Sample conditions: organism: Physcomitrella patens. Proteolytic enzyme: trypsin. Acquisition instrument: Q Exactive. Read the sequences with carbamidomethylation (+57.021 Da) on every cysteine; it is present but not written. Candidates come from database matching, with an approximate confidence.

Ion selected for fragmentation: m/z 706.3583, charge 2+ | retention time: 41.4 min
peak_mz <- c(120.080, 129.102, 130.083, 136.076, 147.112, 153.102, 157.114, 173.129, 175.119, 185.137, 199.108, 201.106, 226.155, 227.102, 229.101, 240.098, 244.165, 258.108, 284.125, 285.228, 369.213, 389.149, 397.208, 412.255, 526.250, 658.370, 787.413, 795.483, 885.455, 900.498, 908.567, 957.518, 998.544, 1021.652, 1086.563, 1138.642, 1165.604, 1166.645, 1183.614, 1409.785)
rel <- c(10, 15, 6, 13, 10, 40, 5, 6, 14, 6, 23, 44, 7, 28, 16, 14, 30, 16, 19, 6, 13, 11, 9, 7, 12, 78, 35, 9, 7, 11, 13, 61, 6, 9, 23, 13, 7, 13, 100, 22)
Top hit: PMPEGLEPLCLR
How sure: 0.99
Mass error: +1.5 ppm; Explained intensity: 61%; Cleavages seen: 7 of 11; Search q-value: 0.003; From protein: Helicase ATP-binding domain-containing protein (LOC112282469, A0A2K1KLE9); Residues: 220-231; Residues whose order the peaks leave open: P1-M2, P8-L11
Ion assignments:
- y1, 175.12
- int PE-CO, 199.11
- a2, 201.11
- int PE, 227.10
- b2, 229.10
- int PEG, 284.13
- int PEGL, 397.21
- int PEGLE, 526.25
- y5, 658.37
- y6, 787.41
- y7, 900.50
- y8, 957.52
- y9, 1086.56
- y10-H2O, 1165.60
- y10, 1183.61